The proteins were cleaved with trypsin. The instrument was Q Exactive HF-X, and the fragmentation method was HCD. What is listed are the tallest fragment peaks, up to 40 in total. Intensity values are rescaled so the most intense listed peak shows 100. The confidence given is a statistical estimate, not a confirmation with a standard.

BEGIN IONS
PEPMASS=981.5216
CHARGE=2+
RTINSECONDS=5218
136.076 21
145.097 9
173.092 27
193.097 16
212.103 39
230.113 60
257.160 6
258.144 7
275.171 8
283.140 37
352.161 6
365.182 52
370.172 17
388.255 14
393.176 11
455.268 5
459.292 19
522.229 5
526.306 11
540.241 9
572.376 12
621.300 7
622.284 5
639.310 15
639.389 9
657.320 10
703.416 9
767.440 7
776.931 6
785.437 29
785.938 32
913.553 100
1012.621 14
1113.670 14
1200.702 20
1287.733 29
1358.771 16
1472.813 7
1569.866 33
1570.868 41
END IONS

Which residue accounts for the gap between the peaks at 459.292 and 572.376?
The spacing of 113.084 matches leucine or isoleucine (L/I), whose residue mass is 113.084.

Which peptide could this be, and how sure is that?
TAGYPNASSTVPLMLALQK - 99%

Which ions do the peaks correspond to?
136.076 is Imm-Y, 145.097 is a2, 173.092 is b2, 212.103 is b3-H2O, 230.113 is b3, 257.160 is y2-H2O, 258.144 is y2-NH3, 275.171 is y2, 283.140 is PNA internal, 365.182 is a4, 370.172 is PNAS internal, 388.255 is y3, 393.176 is b4, 455.268 is PLML internal, 459.292 is y4, 526.306 is PLMLA internal, 572.376 is y5, 639.389 is PLMLAL internal, 703.416 is y6, 776.931 is y15-NH3^2, 785.437 is y15^2, 785.938 is y15^2 iso1, 913.553 is y8, 1012.621 is y9, 1113.670 is y10, 1200.702 is y11, 1287.733 is y12, 1358.771 is y13, 1472.813 is y14, 1569.866 is y15, 1570.868 is y15 iso1

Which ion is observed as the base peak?
The ion y8 gives the peak at m/z 913.553; it corresponds to the last 8 residues (PLMLALQK), charge 1+.

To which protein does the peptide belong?
Tryptophan synthase (A0A0F7SQ36), residues 25 to 43.

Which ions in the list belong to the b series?
b2, b3 and b4.